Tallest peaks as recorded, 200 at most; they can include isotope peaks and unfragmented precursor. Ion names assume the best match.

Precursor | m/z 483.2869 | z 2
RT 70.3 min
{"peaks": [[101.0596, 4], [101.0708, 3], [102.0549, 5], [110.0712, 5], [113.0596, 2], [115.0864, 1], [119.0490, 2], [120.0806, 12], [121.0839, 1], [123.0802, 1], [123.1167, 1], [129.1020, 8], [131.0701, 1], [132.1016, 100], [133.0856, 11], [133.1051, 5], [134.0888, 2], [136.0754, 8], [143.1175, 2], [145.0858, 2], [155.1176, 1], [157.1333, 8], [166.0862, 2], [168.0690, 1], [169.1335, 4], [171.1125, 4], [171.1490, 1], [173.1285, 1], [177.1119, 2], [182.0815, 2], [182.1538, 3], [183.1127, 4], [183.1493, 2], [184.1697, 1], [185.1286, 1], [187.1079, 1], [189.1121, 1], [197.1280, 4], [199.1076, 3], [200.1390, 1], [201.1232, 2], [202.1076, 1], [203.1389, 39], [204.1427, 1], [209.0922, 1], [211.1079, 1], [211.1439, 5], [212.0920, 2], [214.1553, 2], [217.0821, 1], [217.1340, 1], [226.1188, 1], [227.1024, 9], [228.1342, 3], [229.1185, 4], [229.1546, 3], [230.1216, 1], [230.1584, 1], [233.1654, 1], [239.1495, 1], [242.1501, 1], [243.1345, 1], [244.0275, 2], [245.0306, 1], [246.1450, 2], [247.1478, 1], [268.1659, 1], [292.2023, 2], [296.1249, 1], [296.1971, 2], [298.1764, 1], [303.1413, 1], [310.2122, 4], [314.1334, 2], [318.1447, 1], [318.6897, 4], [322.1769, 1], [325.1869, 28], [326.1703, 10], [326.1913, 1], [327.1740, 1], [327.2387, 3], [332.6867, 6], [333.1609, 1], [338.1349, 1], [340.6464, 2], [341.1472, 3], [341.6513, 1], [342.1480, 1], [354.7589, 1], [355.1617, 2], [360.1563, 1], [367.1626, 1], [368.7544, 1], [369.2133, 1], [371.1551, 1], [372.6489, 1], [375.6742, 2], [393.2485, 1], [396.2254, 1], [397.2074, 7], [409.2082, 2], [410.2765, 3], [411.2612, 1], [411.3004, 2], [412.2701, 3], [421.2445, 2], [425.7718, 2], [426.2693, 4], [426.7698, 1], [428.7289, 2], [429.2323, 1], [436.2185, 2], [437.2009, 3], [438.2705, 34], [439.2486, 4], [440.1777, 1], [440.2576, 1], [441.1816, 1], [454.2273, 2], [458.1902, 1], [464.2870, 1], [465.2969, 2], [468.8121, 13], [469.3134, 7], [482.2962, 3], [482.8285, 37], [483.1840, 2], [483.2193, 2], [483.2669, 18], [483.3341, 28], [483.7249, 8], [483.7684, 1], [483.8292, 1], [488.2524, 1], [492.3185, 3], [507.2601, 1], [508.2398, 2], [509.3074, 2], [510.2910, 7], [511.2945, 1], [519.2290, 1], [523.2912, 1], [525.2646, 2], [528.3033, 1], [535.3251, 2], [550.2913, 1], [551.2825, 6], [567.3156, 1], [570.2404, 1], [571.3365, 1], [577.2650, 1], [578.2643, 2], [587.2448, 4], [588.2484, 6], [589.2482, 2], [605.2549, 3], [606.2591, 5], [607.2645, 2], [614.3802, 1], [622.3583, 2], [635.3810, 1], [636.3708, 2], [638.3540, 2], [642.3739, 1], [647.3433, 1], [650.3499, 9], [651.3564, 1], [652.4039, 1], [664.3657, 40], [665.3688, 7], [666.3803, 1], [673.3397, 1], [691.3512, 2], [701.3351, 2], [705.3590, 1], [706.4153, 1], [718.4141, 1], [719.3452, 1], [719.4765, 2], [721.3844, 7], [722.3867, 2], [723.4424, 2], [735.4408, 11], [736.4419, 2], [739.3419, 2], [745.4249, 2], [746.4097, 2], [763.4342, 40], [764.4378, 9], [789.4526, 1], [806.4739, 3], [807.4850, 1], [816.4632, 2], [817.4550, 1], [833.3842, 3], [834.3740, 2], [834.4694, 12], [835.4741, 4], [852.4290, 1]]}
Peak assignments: y1 at 132.1016, b6 at 664.3657, b7 at 763.4342, y2 at 203.1389, b4 at 438.2705, int PVQ at 325.1869, b8 at 834.4694, a7 at 735.4408, int PEV at 326.1703, b7 M+1 at 764.4378, int PE at 227.1024, int PVQPEV at 650.3499, int PEVA at 397.2074, y5-H2O at 510.2910, b6 M+1 at 665.3688, int PVQPE at 551.2825, imm. E at 102.0549, y1 M+1 at 133.1051, b2 at 211.1439, int VA at 171.1125, b8 M+1 at 835.4741, int PV-CO at 169.1335, b3 at 310.2122, int EV at 229.1185, int PV at 197.1280, a4 at 410.2765, int PE-CO at 199.1076, int VQ at 228.1342, imm. Q at 101.0708, a8 at 806.4739, a2 at 183.1493, b5 at 535.3251, int VQPE at 454.2273, a6 at 636.3708, b7-NH3 at 746.4097, b7-H2O at 745.4249, b3-H2O at 292.2023, int VA-CO at 143.1175, b8-H2O at 816.4632, a7 M+1 at 736.4419, int QPE at 355.1617, y6-H2O at 638.3540, b4-NH3 at 421.2445, int EV-CO at 201.1232, int PVQ M+1 at 326.1913, y2-H2O at 185.1286, y5-H2O M+1 at 511.2945, int QP at 226.1188, int PVQPEV M+1 at 651.3564, y5 at 528.3033, int EV-H2O at 211.1079, int EV M+1 at 230.1216, int PEV M+1 at 327.1740, b6-NH3 at 647.3433, int VQ-CO at 200.1390, y2 M+1 at 204.1427, int PE-H2O at 209.0922
Proposed peptide: LPVQPEVAL (99%)
Modified residues: none
Formula: C45H76N10O13
Calculated mass: 964.5593 Da
Error: -0.1 ppm
Backbone bonds with an ion: 7 of 8
Protein match: Serine/arginine repetitive matrix protein 2 (SRRM2, Q9UQ35)
Precursor neutral mass: 964.559 Da
Residues whose order the peaks leave open: L1-P2

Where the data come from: Sample source (organism): Homo sapiens. Recorded for this sample: strain: LP-1; material: cell line MHC class I immunopeptides; extract: sequential acetonitrile elution (mix). These are peptides measured without any protease digest. The measurements used Q Exactive as the mass spectrometer and HCD for fragmentation.